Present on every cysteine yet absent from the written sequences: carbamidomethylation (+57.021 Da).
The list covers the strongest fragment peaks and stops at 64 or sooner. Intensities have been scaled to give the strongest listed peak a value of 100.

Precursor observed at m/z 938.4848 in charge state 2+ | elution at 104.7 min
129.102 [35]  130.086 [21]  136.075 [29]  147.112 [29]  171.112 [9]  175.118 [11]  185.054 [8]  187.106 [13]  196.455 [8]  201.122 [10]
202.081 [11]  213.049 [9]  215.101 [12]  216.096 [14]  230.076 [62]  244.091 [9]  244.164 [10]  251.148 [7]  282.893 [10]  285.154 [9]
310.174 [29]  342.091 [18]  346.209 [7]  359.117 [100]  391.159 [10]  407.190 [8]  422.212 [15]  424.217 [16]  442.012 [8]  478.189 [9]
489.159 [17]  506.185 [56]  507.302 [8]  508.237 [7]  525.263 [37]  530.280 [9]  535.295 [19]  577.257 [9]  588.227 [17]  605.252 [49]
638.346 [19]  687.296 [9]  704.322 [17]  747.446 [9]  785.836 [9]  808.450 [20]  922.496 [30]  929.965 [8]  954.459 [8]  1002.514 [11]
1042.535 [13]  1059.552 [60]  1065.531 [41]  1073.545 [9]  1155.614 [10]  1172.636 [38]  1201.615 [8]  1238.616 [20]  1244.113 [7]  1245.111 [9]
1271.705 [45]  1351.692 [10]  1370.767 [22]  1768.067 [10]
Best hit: DNEFVVIHNGIITNYK [99%]
Modifications: none
Calculated mass: 1874.9527 Da
Precursor mass error: +1.3 ppm
Matched intensity: 80%
Protein's organism: Sparus aurata
Precursor neutral mass: 1874.955 Da
Labelled peaks:
ion	m/z
y1-H2O	129.10
y1-NH3	130.09
Y immonium	136.08
y1	147.11
internal-GI	171.11
a2	202.08
b2-NH3	213.05
internal-TN	216.10
b2	230.08
internal-NE	244.09
internal-IH	251.15
internal-NGI	285.15
y2	310.17
b3-NH3	342.09
internal-FVV	346.21
b3	359.12
internal-NEF	391.16
y3-NH3	407.19
internal-IHNG	422.21
y3	424.22
a4	478.19
b4-NH3	489.16
b4	506.19
y4-NH3	508.24
y4	525.26
y9²⁺	530.28
a5	577.26
b5-NH3	588.23
b5	605.25
y5	638.35
b6-NH3	687.30
b6	704.32
y7	808.45
y8	922.50
precursor-NH3²⁺	929.97
b8	954.46
y9	1059.55
y10-NH3	1155.61
y10	1172.64
b11	1238.62
y11	1271.71
b12	1351.69
y12	1370.77

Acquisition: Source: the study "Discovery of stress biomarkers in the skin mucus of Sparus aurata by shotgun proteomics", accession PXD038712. Taxonomy: Sparus aurata. Experimental condition: material: skin mucus; treatment: hypoxia. Cleavage enzyme: trypsin. Data acquired on Q Exactive.